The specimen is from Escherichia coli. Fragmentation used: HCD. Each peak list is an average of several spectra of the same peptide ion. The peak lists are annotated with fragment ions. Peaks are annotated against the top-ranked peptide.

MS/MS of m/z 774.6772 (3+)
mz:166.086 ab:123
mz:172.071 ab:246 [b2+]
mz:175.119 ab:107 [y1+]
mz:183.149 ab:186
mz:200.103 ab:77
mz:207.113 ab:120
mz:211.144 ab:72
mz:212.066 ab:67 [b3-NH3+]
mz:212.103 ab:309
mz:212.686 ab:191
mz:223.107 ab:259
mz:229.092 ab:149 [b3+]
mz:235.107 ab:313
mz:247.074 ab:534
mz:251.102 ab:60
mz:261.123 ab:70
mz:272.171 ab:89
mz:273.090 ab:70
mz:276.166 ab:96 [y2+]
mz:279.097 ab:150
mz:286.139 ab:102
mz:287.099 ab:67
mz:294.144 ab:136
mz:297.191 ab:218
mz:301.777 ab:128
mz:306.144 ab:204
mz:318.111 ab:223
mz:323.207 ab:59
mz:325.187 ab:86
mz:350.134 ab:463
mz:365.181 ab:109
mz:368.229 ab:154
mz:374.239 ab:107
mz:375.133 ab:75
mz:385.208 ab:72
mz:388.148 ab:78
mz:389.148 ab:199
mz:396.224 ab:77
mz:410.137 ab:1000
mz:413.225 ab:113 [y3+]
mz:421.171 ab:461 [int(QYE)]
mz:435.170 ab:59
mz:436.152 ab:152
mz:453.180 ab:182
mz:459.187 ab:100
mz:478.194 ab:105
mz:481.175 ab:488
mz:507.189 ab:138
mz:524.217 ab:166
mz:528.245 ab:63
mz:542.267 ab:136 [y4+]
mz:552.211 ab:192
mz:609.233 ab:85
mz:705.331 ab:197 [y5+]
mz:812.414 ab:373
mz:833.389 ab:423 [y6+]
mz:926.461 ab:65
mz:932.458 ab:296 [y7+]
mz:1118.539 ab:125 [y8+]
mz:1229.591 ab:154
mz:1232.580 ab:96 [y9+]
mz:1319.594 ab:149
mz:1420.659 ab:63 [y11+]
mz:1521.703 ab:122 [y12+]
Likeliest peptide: NGGWDN(deam)GVTTSNWVQYEHTR
Confidence in the match: 98%
Modifications: deamidation on N6
Bonds covered: 13 of 19
Stretches of unproven order: N1-G2, W4-V8, T10-S11